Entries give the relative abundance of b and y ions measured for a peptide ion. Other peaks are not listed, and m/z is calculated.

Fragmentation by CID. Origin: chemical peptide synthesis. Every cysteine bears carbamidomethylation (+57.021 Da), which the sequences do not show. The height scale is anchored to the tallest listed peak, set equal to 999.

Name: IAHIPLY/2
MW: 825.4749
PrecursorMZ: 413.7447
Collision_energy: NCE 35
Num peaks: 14
182.081 549 y1
185.128 10 b2
266.666 10 b5^2
295.165 40 y2
322.187 60 b3
323.208 120 b6^2
357.203 10 y6^2
392.218 140 y3
435.271 180 b4
505.302 20 y4
532.324 70 b5
642.361 20 y5
645.408 999 b6
713.398 10 y6

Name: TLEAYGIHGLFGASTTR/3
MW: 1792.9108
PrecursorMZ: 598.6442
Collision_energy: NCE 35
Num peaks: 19
215.139 60 b2
344.182 20 b3
370.190 20 y7^2
377.214 10 y3
415.219 20 b4
464.246 30 y4
523.773 40 y10^2
528.280 30 b10^2
535.283 20 y5
578.282 20 b5
592.305 40 y6
608.825 50 y12^2
665.843 20 b13^2
690.357 90 y13^2
725.875 270 y14^2
739.373 50 y7
790.397 999 y15^2
846.939 20 y16^2
1055.552 20 b10

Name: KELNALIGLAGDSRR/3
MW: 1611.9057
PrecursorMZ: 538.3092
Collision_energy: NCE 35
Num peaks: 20
175.119 20 y1
209.630 60 y3^2
371.229 10 b3
416.225 40 y8^2
418.252 30 y3
472.767 30 y9^2
485.272 10 b4
512.313 10 b10^2
529.309 130 y10^2
556.309 10 b5
564.828 80 y11^2
590.300 10 y5
621.849 90 y12^2
661.338 10 y6
669.393 30 b6
678.391 639 y13^2
719.904 40 b14^2
742.913 999 y14^2
839.499 10 b8
1195.668 10 b12

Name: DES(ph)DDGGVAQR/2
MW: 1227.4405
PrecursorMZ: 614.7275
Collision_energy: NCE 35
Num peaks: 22
175.119 120 y1
245.077 190 b2
265.656 20 y5^2
303.178 330 y2
351.680 20 y7^2
374.215 999 y3
412.075 80 b3
473.283 100 y4
492.693 100 y9^2
527.102 280 b4
530.305 290 y5
557.214 789 y10^2
587.326 639 y6
642.129 160 b5
699.151 40 b6
702.353 150 y7
756.172 20 b7
817.380 90 y8
855.240 200 b8
926.278 80 b9
984.378 360 y9
1054.336 100 b10

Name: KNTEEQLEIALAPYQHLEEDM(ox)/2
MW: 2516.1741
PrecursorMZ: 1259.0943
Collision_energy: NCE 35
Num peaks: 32
602.278 20 b5
624.764 10 y10^2
652.249 10 y5
730.337 20 b6
789.308 70 y6
843.421 60 b7
894.430 10 y15^2
917.367 30 y7
933.473 20 b16^2
972.463 90 b8
990.015 40 b17^2
1054.537 50 b18^2
1080.430 40 y8
1085.547 250 b9
1119.058 90 b19^2
1156.584 180 b10
1176.571 230 b20^2
1177.483 999 y9
1195.047 60 y20^2
1248.520 60 y10
1269.668 230 b11
1340.706 739 b12
1361.604 140 y11
1432.641 270 y12
1437.758 10 b13
1545.725 100 y13
1600.822 30 b14
1674.768 60 y14
1728.880 40 b15
1787.852 30 y15
1865.939 20 b16
1979.023 20 b17

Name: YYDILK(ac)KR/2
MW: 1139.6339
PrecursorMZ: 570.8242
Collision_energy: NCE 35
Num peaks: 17
175.119 50 y1
293.705 30 y4^2
303.214 100 y2
327.134 140 b2
350.247 140 y5^2
407.761 400 y6^2
442.161 529 b3
473.319 390 y3
489.293 380 y7^2
555.245 80 b4
586.404 689 y4
668.329 40 b5
699.488 420 y5
814.515 999 y6
838.435 40 b6
966.529 10 b7
977.578 60 y7

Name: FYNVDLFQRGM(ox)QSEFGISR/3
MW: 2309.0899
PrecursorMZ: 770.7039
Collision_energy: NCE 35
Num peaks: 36
262.151 10 y2
311.139 60 b2
425.182 100 b3
432.257 40 y4
524.250 80 b4
535.750 10 y9^2
564.261 20 y10^2
579.325 110 y5
592.298 30 b9^2
620.809 10 b10^2
639.277 60 b5
642.312 210 y11^2
694.327 60 b11^2
706.341 240 y12^2
708.367 60 y6
752.361 190 b6
758.356 110 b12^2
779.875 290 y13^2
795.400 80 y7
801.872 50 b13^2
836.417 250 y14^2
866.393 90 b14^2
893.931 939 y15^2
899.430 40 b7
923.458 50 y8
939.928 50 b15^2
943.465 360 y16^2
968.438 70 b16^2
1000.486 999 y17^2
1024.980 30 b17^2
1027.488 40 b8
1068.496 20 b18^2
1070.494 20 y9
1082.018 60 y18^2
1127.515 40 y10
1183.589 20 b9

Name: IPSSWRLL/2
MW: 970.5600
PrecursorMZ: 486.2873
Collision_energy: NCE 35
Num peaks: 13
211.144 60 b2
245.186 10 y2
298.176 10 b3
364.198 10 b6^2
381.219 10 y6^2
385.208 10 b4
401.287 20 y3
420.740 90 b7^2
429.745 999 y7^2
587.366 50 y4
674.398 40 y5
761.430 190 y6
858.483 70 y7

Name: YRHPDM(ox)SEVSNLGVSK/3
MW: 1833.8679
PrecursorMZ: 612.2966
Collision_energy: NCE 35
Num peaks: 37
234.145 100 y2
277.645 20 b4^2
320.172 120 b2
333.213 50 y3
335.159 240 b5^2
352.701 10 y7^2
390.235 140 y4
402.235 40 y8^2
408.677 230 b6^2
452.193 110 b7^2
457.231 350 b3
466.756 30 y9^2
503.319 150 y5
510.272 40 y10^2
516.714 999 b8^2
554.283 80 b4
566.248 619 b9^2
583.790 170 y11^2
617.362 70 y6
666.786 120 b11^2
669.310 150 b5
689.830 370 y13^2
704.394 669 y7
723.328 160 b12^2
751.838 210 b13^2
758.359 150 y14^2
801.372 300 b14^2
803.462 649 y8
816.346 80 b6
836.410 60 y15^2
844.888 90 b15^2
903.378 30 b7
932.505 130 y9
1019.537 150 y10
1032.420 60 b8
1131.489 10 b9
1166.572 50 y11

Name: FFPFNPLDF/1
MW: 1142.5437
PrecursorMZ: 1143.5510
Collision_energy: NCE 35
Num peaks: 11
392.197 20 b3
491.250 140 y4
539.265 20 b4
605.293 60 y5
653.308 80 b5
750.361 50 b6
752.361 70 y6
849.414 639 y7
863.445 70 b7
978.472 999 b8
996.483 240 y8